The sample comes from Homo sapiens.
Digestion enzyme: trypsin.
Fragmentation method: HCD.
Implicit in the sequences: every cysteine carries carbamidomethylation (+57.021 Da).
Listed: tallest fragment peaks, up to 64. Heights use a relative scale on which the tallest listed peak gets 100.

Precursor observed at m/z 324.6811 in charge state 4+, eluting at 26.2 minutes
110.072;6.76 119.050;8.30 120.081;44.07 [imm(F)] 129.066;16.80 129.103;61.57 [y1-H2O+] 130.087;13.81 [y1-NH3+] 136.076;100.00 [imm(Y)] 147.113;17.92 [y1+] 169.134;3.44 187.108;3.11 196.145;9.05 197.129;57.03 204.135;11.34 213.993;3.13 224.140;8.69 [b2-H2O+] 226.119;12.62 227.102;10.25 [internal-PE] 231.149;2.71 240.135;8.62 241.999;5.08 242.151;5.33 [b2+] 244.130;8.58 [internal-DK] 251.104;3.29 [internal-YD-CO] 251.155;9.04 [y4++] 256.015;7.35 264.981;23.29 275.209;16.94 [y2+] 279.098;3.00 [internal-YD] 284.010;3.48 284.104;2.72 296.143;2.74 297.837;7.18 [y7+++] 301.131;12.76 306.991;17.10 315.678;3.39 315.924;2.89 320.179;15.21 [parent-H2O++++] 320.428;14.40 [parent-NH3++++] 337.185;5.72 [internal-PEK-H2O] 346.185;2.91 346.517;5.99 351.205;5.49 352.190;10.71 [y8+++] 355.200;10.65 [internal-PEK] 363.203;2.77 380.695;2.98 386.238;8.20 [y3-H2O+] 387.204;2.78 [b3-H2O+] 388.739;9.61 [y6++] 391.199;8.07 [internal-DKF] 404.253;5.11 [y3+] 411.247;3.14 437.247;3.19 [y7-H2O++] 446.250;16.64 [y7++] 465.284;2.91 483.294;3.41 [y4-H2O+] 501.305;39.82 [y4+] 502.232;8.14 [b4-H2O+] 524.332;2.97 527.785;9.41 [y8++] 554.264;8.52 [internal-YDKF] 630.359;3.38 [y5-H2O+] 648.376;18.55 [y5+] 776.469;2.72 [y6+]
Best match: QIYDKFPEKK
ID confidence: 99%
Formula: C61H94N14O17
Theoretical neutral mass: 1294.6921 Da
Share of listed intensity explained: 67%
Bond coverage: 8 of 9
Measured neutral mass: 1294.695 Da